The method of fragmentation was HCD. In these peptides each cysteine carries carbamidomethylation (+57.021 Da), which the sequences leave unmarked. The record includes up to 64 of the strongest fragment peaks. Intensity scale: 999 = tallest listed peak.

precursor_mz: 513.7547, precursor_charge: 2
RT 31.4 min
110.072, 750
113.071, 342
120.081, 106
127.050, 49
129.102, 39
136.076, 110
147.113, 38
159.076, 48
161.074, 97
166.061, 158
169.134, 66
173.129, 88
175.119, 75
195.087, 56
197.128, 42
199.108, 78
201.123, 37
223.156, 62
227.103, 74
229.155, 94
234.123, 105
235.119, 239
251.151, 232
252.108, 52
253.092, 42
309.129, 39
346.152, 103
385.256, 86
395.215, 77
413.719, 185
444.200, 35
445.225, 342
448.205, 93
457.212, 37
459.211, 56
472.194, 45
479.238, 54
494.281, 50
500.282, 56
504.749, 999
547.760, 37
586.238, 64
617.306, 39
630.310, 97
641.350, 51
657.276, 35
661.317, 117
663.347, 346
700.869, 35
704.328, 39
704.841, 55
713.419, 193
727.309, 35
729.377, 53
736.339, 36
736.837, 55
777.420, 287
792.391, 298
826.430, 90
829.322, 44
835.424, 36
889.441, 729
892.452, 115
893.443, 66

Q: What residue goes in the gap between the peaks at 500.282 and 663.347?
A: It works out to 163.065, which fits tyrosine (Y) (residue mass 163.063).

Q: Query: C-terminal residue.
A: Arginine, written R.

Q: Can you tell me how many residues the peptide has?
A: Residues: 8.

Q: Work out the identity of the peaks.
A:
- y1, 175.119
- y3, 385.256
- y4, 500.282
- y5, 663.347
- y6, 792.391
- y7, 889.441
- y7++, 445.225
- b2, 235.119
- b3-H2O, 346.152
- parent-H2O++, 504.749
- PE-CO internal, 199.108
- PE internal, 227.103
- Imm-H, 110.072
- Imm-Y, 136.076

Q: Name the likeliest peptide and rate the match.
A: HPEYN[+0.9840]LPR
Reliability: 0.99

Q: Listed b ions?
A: b2.